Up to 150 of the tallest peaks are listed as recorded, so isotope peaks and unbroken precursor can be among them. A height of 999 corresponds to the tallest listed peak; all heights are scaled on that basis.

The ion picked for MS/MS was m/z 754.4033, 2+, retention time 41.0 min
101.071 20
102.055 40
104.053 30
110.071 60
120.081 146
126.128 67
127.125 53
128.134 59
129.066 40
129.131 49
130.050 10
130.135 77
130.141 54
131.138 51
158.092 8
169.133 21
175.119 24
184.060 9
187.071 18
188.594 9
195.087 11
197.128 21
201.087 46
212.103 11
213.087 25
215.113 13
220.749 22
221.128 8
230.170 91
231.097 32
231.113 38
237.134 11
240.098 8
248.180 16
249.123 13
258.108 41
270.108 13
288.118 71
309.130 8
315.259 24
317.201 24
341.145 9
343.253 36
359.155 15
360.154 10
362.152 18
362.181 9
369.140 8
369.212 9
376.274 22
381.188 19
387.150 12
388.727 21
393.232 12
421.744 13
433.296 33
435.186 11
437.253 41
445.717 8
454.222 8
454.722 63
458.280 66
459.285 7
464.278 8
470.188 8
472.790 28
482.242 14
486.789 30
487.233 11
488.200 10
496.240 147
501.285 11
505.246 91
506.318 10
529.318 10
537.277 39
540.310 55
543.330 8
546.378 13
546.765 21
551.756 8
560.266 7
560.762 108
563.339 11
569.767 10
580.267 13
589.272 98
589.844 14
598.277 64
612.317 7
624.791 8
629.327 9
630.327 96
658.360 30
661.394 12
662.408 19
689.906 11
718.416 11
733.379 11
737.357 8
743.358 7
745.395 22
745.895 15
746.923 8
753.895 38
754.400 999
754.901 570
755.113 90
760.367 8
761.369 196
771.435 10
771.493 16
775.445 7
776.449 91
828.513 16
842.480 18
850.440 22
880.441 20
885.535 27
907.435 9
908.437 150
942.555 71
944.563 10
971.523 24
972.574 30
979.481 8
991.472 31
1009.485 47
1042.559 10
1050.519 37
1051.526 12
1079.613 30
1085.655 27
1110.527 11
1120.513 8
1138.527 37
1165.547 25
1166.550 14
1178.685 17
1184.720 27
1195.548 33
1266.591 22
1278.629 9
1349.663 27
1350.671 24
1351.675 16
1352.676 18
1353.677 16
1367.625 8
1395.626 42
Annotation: 175.119 y1, 537.277 y5, 737.357 y7, 850.440 y8, 979.481 y9, 1050.519 y10, 1165.547 y11, 343.253 b1, 458.280 b2, 529.318 b3, 658.360 b4, 842.480 b6, 971.523 b7, 1042.559 b8, 158.092 y1-NH3, 215.113 y2-NH3, 362.181 y3-NH3, 315.259 a1, 745.395 parent-H2O 2+, 754.400 parent 2+, 102.055 imm. E, 120.081 imm. F, 230.170 whole tag, 126.128 reporter, 127.125 reporter, 128.134 reporter, 129.131 reporter, 130.135 reporter, 130.141 reporter, 131.138 reporter, 459.285 b2 iso1, 745.895 parent-H2O 2+ iso1, 754.901 parent 2+ iso1, 1051.526 y10 iso1, 1166.550 y11 iso1
Call: (+229.16)-IDAELAEASFGR - 99%
Modifications: a TMT 6/10/11-plex tag on the N-terminus; Formula: C63[13C]4H107N16[15N]O22; Explained intensity: 46%; Bond coverage: 9 of 11; Observed mass: 1506.792 Da; Residues whose order the peaks leave open: S9-G11
Likely co-fragmented peptide: (+229.16)-YIGVNPVIVHGGGPQIGK(+229.16), charge 3, m/z 755.12; its peaks: 376.274 y1, 433.296 y2, 506.318 b2, 546.378 y3, 563.339 b3, 662.408 b4, 771.493 y5, 776.449 b5, 828.513 y6, 885.535 y7, 942.555 y8, 972.574 b7, 1079.613 y9, 1085.655 b8, 1178.685 y10, 1184.720 b9

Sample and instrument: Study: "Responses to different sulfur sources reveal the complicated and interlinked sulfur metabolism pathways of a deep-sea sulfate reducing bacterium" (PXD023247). Origin (species): Oceanidesulfovibrio marinus. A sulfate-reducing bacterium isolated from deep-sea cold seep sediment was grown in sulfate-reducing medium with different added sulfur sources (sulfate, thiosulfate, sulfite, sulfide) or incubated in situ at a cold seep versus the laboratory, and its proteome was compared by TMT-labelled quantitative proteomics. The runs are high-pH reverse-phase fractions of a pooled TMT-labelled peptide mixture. Sample details: run type: fraction series; strain: CS1; material: cells. Digested with trypsin. Measured on Q Exactive Plus (HCD).